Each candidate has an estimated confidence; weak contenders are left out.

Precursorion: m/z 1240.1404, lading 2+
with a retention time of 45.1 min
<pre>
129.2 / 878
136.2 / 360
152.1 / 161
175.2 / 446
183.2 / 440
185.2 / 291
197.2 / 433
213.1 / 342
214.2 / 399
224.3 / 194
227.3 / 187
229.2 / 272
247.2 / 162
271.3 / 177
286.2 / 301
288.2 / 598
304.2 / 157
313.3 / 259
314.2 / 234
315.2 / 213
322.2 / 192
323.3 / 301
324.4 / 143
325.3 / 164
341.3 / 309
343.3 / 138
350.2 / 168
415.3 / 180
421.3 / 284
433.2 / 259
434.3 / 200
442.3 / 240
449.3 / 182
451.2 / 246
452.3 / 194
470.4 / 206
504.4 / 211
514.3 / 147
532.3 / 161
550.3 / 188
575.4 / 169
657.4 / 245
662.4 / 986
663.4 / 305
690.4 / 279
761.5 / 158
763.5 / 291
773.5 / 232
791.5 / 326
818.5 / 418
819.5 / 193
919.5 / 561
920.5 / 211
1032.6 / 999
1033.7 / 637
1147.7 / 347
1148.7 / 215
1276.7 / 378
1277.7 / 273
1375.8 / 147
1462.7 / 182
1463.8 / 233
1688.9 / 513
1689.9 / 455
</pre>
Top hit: KIVEGYTPESVEDITGVSASEIR (confidence 90%)
Modifications: none
Chemical formula: C107H175N27O40
Calculated monoisotopic mass: 2478.2490 Da
Share of listed intensity explained: 62%
Cleavages seen: 17 of 22
Taxon: Escherichia coli
Fragment matches:
136.2: imm(Y)
175.2: y1
214.2: a2
224.3: b2-18
271.3: y2-17
288.2: y2
313.3: a3
323.3: b3-18
341.3: b3
442.3: a4
470.4: b4
504.4: y4
575.4: y5
662.4: y6
663.4: y6 13C
690.4: b6
761.5: y7
763.5: a7
773.5: b7-18
791.5: b7
818.5: y8
819.5: y8 13C
919.5: y9
920.5: y9 13C
1032.6: y10
1033.7: y10 13C
1147.7: y11
1148.7: y11 13C
1276.7: y12
1277.7: y12 13C
1375.8: y13
1462.7: y14
1688.9: y16
1689.9: y16 13C

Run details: Organism of origin: Escherichia coli. Sample conditions: material: cell pellet; medium: Mueller-Hinton II broth; time: overnight culture. Proteolysis was carried out with trypsin. The fragmentation method was HCD, and the measurements were made on Orbitrap Fusion Lumos. Expect fragment mass errors of up to 0.5 m/z.